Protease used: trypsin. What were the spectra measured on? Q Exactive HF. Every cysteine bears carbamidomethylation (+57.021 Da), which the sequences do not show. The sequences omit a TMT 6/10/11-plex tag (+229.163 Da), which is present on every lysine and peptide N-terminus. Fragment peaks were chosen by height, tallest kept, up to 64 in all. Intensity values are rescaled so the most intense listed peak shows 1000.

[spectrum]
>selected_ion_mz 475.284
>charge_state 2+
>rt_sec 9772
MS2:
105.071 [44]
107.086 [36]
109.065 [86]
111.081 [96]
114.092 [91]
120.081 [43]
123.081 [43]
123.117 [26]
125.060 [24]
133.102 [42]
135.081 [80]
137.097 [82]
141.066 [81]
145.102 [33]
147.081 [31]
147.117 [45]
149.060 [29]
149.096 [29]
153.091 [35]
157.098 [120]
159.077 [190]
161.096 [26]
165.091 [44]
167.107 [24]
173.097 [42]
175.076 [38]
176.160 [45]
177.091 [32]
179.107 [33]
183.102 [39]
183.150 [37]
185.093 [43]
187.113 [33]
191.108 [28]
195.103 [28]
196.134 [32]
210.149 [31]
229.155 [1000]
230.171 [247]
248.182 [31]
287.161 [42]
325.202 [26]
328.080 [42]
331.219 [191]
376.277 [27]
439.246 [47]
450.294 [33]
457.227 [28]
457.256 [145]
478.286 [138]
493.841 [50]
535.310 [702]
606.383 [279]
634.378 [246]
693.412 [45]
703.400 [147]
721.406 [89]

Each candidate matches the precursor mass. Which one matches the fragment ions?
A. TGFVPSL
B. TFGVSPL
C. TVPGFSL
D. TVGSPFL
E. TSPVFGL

B. Matched b and y fragment ions: 3 for A, 6 for B, 1 for C, 1 for D and 1 for E.

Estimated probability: 0.90
Annotated peaks: y2 229.155, b3 535.310, a4 606.383, tag ion 230.171, b4 634.378, b1 331.219, b5-H2O 703.400, b2 478.286, GV internal 157.098, y1-H2O 114.092, b5 721.406, a5 693.412, immonium F 120.081, SP internal 185.093, a2 450.294